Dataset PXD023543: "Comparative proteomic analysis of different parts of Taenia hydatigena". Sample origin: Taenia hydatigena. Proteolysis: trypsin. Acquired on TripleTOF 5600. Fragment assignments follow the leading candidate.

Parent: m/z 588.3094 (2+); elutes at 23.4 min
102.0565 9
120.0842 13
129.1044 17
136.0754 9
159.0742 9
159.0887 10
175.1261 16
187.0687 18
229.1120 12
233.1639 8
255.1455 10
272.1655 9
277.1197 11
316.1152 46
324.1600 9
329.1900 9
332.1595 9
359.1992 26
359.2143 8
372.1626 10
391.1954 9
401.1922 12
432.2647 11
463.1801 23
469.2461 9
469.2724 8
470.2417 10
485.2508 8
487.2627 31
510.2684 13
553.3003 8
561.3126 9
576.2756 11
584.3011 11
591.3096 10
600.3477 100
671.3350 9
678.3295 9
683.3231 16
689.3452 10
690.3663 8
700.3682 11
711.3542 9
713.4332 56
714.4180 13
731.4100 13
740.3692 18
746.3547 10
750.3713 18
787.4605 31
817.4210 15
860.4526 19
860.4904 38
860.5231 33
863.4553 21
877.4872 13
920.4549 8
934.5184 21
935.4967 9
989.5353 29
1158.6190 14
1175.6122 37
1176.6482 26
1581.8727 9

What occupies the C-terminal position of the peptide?
Arginine (R).

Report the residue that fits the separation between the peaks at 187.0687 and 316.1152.
The peaks are 129.0465 apart, matching glutamate (E) with residue mass 129.0426.

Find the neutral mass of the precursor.
Using (m/z − 1.00728) × 2, the mass is 1174.604 Da.

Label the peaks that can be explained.
359.1992	y3
487.2627	y4
600.3477	y5
713.4332	y6
860.4904	y7
989.5353	y8
187.0687	b2
316.1152	b3
463.1801	b4
576.2756	b5
689.3452	b6
817.4210	b7
255.1455	y2-NH3
469.2461	y4-H2O
470.2417	y4-NH3
671.3350	b6-H2O
159.0742	a2
277.1197	internal EF

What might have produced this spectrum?
* DAEFLLQSPR (probable)

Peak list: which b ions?
b2, b3, b4, b5, b6 and b7.

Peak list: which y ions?
y3, y4, y5, y6, y7 and y8.

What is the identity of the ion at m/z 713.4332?
Peak m/z 713.4332 -> y6: the last 6 residues (LLQSPR), charge 1+.

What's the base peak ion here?
m/z 600.3477 represents y5, namely the last 5 residues (LQSPR), charge 1+.